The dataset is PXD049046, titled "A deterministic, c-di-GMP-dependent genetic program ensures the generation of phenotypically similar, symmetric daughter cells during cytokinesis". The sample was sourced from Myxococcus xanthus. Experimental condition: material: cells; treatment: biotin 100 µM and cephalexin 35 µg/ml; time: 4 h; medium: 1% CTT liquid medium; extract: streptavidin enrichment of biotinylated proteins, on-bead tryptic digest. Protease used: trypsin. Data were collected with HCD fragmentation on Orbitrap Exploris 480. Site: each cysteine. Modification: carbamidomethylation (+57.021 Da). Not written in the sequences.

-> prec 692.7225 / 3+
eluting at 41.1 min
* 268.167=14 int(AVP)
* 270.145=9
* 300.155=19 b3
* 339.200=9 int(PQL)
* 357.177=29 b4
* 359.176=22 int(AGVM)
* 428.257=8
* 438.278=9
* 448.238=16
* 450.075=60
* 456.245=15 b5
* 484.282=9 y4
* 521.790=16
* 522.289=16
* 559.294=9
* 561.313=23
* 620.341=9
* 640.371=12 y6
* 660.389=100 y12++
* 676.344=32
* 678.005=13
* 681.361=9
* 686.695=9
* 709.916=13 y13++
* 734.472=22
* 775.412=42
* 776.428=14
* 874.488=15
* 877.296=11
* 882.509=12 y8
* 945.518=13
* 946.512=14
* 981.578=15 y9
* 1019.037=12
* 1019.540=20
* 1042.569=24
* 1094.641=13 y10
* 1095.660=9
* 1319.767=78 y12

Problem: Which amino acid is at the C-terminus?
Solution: Lysine [K].

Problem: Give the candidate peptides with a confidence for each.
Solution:
  DLAGVMAVPQLVEIGVHSLK, firm, 99%

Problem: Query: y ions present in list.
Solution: y4, y6, y8, y9, y10, y12 and y13.